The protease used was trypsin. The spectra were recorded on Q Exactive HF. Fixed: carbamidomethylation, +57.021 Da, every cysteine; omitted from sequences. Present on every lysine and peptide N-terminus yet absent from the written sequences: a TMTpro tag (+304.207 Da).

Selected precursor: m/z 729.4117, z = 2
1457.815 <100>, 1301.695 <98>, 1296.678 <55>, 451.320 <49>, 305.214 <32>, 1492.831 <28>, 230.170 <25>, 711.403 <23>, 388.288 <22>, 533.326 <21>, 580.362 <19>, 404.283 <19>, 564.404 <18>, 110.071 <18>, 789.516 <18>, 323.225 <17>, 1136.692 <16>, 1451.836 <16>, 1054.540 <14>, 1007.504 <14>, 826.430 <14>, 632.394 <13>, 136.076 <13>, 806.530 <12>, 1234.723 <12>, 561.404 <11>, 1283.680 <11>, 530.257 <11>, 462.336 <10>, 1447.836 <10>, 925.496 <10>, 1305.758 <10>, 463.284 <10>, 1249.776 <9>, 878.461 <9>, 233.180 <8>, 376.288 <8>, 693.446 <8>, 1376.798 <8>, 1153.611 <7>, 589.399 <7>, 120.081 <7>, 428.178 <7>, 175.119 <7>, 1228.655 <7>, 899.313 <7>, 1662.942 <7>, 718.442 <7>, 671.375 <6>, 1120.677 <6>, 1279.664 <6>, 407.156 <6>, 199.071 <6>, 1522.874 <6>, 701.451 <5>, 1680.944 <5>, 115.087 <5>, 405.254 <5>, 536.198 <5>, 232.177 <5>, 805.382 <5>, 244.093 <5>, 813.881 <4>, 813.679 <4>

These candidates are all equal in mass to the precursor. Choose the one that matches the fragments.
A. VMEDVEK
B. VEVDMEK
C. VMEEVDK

Answer B: VEVDMEK.

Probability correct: 0.99
Labelled peaks: 451.320: y1; 580.362: y2; 711.403: y3; 826.430: y4; 925.496: y5; 1054.540: y6; 404.283: b1; 533.326: b2; 632.394: b3; 878.461: b5; 1007.504: b6; 376.288: a1; 1457.815: prec; 305.214: intact tag